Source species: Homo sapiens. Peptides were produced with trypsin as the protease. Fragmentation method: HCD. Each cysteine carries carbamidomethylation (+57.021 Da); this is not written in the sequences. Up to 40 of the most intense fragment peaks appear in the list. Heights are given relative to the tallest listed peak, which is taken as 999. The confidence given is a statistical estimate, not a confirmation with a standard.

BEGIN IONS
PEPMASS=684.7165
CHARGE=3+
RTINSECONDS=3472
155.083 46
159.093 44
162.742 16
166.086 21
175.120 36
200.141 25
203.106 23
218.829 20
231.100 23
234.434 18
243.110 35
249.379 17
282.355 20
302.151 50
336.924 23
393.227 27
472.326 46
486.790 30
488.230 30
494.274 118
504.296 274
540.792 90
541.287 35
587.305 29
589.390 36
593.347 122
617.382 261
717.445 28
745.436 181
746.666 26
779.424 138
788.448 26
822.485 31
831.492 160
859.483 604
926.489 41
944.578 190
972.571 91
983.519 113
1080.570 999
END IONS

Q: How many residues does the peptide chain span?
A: 17 residues.

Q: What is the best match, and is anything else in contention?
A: RSFIIQNIPGFWVTAFR
Probability: 99%

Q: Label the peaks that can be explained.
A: 175.120 (y1); 393.227 (y3); 494.274 (y4); 593.347 (y5); 779.424 (y6); 926.489 (y7); 983.519 (y8); 1080.570 (y9); 540.792 (y9++); 504.296 (b4); 617.382 (b5); 745.436 (b6); 859.483 (b7); 972.571 (b8); 486.790 (b8++); 589.390 (a5); 717.445 (a6); 831.492 (a7); 944.578 (a8); 155.083 (internal PG); 243.110 (internal QN); 302.151 (internal PGF); 488.230 (internal PGFW); 587.305 (internal PGFWV); 159.093 (immonium W)

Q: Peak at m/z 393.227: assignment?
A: m/z: 393.227 | Ion: y3 | Description: the last 3 residues (AFR), charge 1+

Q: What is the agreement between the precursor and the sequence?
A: That is an error of +8.4 ppm, since the calculated m/z is 684.7108.

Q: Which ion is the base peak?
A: That peak, m/z 1080.570, is y9: the last 9 residues (PGFWVTAFR), charge 1+.

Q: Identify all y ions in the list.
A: y1, y3, y4, y5, y6, y7, y8 and y9.